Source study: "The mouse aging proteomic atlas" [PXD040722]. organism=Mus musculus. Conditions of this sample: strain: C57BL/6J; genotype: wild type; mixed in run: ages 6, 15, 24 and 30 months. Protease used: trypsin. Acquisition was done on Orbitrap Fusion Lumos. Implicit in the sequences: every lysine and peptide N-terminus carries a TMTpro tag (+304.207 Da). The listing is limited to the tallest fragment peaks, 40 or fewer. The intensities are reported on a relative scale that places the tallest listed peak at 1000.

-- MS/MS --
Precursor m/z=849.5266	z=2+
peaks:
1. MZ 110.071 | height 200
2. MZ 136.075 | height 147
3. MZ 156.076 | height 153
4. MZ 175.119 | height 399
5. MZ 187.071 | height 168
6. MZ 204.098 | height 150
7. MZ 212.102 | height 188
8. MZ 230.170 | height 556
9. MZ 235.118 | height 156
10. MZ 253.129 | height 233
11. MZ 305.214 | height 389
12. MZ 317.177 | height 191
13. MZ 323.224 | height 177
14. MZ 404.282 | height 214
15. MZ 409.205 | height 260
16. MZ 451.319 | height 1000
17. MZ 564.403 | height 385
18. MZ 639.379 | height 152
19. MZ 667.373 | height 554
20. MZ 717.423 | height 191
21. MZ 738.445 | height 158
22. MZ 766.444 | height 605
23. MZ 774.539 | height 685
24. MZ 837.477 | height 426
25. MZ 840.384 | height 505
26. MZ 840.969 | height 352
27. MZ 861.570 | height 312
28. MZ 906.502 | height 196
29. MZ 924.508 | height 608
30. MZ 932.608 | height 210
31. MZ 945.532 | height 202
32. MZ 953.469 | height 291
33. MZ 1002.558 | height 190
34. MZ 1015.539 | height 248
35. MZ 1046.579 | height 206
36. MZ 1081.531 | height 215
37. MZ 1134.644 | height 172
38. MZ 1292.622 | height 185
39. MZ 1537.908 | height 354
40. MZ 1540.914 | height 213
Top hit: GTGFVASPLLK
Posterior probability: 0.99
Calculated monoisotopic mass: 1697.0373 Da; Explained intensity: 48%; Bonds covered: 6 of 10; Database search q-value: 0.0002; Protein: Arylsulfatase B (Arsb, P50429); Observed mass: 1697.039 Da
Assignments:
ion	m/z
y(1)+	451.319
y(2)+	564.403
y(4)+	774.539
y(5)+	861.570
y(6)+	932.608
b(4)+	667.373
b(5)+	766.444
b(6)+	837.477
b(7)+	924.508
b(9)+	1134.644
b(7)-H2O+	906.502
a(4)+	639.379
a(5)+	738.445
intact tag	305.214